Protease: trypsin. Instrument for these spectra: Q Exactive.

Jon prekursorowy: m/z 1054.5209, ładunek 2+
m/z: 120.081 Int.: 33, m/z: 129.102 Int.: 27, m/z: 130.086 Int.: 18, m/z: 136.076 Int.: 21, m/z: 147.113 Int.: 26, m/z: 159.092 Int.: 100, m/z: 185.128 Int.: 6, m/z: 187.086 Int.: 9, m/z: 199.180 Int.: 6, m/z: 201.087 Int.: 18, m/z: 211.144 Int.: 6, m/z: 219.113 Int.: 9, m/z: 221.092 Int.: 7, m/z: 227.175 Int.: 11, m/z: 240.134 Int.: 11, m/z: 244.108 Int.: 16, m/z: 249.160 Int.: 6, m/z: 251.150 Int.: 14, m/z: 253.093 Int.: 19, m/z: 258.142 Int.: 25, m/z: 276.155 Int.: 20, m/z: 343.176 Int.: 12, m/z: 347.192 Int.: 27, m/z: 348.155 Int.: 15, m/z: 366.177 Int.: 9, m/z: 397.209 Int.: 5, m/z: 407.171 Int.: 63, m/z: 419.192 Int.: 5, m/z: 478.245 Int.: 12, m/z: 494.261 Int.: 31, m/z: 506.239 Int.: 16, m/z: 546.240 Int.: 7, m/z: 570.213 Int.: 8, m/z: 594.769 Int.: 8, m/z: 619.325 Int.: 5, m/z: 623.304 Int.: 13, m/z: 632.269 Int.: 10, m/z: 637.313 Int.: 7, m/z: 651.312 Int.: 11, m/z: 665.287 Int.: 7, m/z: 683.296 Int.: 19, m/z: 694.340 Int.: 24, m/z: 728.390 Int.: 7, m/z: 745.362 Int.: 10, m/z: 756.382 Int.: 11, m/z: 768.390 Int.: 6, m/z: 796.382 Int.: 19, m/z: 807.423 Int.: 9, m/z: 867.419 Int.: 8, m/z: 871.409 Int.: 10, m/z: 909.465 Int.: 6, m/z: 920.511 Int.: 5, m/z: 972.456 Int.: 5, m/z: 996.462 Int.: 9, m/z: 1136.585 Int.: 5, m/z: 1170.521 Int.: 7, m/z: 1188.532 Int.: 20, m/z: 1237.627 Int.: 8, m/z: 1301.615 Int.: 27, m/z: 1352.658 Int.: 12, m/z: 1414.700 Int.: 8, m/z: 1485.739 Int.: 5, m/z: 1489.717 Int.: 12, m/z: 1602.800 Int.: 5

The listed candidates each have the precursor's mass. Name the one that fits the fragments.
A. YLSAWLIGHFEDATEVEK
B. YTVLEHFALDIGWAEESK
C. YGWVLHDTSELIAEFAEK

Answer: C, YGWVLHDTSELIAEFAEK.

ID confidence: confident, 99%
Fragment annotation:
| m/z | ion |
|---|---|
| 120.081 | imm. F |
| 129.102 | y1-H2O |
| 130.086 | y1-NH3 |
| 136.076 | imm. Y |
| 147.113 | y1 |
| 159.092 | imm. W |
| 185.128 | IA internal |
| 199.180 | LI-CO internal |
| 201.087 | AE internal |
| 219.113 | FA internal |
| 221.092 | b2 |
| 227.175 | LI internal |
| 244.108 | GW internal |
| 251.150 | LH internal |
| 253.093 | HD internal |
| 258.142 | y2-H2O |
| 276.155 | y2 |
| 343.176 | GWV internal |
| 347.192 | y3 |
| 348.155 | AEF internal |
| 366.177 | LHD internal |
| 407.171 | b3 |
| 419.192 | AEFA internal |
| 478.245 | a4 |
| 494.261 | y4 |
| 506.239 | b4 |
| 594.769 | b10++ |
| 619.325 | b5 |
| 623.304 | y5 |
| 651.312 | b11++ |
| 694.340 | y6 |
| 728.390 | a6 |
| 745.362 | y13++ |
| 756.382 | b6 |
| 807.423 | y7 |
| 871.409 | b7 |
| 920.511 | y8 |
| 972.456 | b8 |
| 1136.585 | y10 |
| 1170.521 | b10-H2O |
| 1188.532 | b10 |
| 1237.627 | y11 |
| 1301.615 | b11 |
| 1352.658 | y12 |
| 1414.700 | b12 |
| 1485.739 | b13 |
| 1489.717 | y13 |
| 1602.800 | y14 |